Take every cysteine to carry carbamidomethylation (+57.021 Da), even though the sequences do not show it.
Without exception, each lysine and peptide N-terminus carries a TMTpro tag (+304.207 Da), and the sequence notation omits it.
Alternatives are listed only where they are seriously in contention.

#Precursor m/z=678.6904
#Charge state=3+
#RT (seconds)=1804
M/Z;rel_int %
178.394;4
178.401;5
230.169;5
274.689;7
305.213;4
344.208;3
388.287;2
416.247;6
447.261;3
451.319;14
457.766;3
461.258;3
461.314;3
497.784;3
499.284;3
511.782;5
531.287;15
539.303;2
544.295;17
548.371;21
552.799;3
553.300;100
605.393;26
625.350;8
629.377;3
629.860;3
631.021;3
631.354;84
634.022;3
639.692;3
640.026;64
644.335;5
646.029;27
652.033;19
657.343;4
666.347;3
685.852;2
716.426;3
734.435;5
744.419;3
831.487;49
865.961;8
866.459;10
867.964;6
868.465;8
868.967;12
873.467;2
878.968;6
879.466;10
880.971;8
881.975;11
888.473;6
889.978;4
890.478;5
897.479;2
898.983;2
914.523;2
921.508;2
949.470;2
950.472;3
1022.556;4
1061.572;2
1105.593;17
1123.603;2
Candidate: RPESFTT[+79.9663]PEGPK
Probability: 99%
Precursor error: +0.7 ppm | Matched intensity: 45% | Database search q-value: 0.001 | Protein match: Histone RNA hairpin-binding protein (SLBP, Q14493) | Protein's organism: Homo sapiens
What each peak is: {"274.689": "y2^2+", "305.213": "whole tag", "344.208": "b3^2+", "416.247": "y5^2+", "451.319": "y1", "457.766": "y6-H3PO4^2+", "461.258": "b5^2+", "461.314": "b1", "511.782": "b6^2+", "548.371": "y2", "553.300": "b7-H3PO4^2+", "605.393": "y3", "646.029": "p-H3PO4^3+", "666.347": "b9-H3PO4^2+", "716.426": "y4-H2O", "734.435": "y4", "831.487": "y5", "914.523": "y6-H3PO4", "921.508": "b5", "1022.556": "b6", "1105.593": "b7-H3PO4"}

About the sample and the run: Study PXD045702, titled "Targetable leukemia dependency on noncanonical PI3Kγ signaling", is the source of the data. In terms of species, the sample is from Homo sapiens. Sample details: extract: phosphopeptide enrichment (Fe-NTA). Digested with trypsin. Fragmentation was carried out by HCD, with Orbitrap Fusion Lumos as the instrument.